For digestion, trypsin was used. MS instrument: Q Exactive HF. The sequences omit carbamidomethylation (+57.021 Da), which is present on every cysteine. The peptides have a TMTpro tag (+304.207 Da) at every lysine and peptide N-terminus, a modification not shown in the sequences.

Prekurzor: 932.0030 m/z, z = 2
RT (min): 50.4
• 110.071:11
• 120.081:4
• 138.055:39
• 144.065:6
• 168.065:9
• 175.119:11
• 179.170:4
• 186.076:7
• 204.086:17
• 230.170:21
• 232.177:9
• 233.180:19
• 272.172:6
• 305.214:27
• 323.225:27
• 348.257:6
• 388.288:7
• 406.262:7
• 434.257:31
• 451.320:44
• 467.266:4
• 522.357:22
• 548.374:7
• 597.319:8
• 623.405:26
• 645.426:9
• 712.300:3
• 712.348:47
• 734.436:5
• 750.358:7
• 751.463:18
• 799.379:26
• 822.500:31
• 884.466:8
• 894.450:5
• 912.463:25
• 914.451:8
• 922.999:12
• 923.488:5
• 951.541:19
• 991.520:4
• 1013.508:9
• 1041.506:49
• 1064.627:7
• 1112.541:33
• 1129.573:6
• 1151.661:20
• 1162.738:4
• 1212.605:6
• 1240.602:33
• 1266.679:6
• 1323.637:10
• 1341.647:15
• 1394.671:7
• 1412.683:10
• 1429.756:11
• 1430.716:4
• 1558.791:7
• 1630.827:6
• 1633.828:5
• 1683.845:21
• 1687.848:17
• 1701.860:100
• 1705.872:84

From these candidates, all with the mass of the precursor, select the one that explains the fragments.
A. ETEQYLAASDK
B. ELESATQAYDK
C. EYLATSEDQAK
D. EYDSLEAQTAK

Choice D, EYDSLEAQTAK. Matched b and y ions per candidate: 4 for A, 4 for B, 8 for C and 20 for D.

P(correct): 0.99
Labelled peaks: 451.320 y1; 522.357 y2; 623.405 y3; 751.463 y4; 822.500 y5; 951.541 y6; 1064.627 y7; 1151.661 y8; 1266.679 y9; 1429.756 y10; 434.257 b1; 597.319 b2; 712.348 b3; 799.379 b4; 912.463 b5; 1041.506 b6; 1112.541 b7; 1240.602 b8; 1341.647 b9; 1412.683 b10; 734.436 y4-NH3; 467.266 y6-H2O++; 894.450 b5-H2O; 1323.637 b9-H2O; 1394.671 b10-H2O; 406.262 a1; 884.466 a5; 1013.508 a6; 1212.605 a8; 922.999 precursor-H2O++; 923.488 precursor-NH3++; 305.214 intact tag